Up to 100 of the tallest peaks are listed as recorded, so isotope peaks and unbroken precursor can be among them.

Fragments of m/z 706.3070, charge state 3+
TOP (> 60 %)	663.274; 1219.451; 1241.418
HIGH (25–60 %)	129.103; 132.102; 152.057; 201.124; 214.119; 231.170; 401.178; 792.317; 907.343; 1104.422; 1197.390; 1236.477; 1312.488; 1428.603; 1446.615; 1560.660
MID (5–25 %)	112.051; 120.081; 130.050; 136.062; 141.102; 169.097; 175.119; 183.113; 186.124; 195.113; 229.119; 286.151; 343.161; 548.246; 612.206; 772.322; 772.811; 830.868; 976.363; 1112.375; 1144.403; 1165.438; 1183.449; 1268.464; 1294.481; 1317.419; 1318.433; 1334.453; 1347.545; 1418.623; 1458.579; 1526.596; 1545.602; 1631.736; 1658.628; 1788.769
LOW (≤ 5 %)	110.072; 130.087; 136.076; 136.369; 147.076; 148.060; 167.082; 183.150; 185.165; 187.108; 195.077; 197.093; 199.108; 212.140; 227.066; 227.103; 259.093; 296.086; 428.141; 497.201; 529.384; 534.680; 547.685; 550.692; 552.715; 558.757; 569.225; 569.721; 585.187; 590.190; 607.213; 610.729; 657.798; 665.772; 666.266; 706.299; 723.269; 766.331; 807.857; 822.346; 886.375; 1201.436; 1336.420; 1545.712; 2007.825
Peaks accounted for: 120.081 immonium F, 132.102 y1, 186.124 int VN-CO, 201.124 int VE-CO, 214.119 int VN, 229.119 int VE, 231.170 y2, 286.151 b2, 343.161 int NVE, 401.178 b3, 548.246 b4, 552.715 b9-H3PO4^2, 663.274 b5, 723.269 b11^2, 792.317 b6, 907.343 b7, 976.363 b8-H3PO4, 1104.422 b9-H3PO4, 1219.451 b10-H3PO4, 1317.419 b10, 1318.433 b10 M+1, 1347.545 b11-H3PO4, 1446.615 b12-H3PO4, 1560.660 b13-H3PO4, 1658.628 b13, 1788.769 b15-H3PO4
Match: REDFDEDS[Phospho]QDKVNVEVI [very high]
Modified residues: phosphorylation on S8 | Formula: C85H134N23O38P | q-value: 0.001 | Species: Exaiptasia diaphana | Precursor neutral mass: 2115.899 Da

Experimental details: The sample was prepared from Exaiptasia diaphana. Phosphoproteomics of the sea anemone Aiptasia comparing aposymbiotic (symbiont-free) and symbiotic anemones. Conditions of this sample: material: whole anemones; extract: TiO2 phosphopeptide enrichment after high pH fractionation. Enzyme used for proteolysis: trypsin. Multiply charged fragments may be listed at their singly charged m/z, since the data were charge-deconvoluted.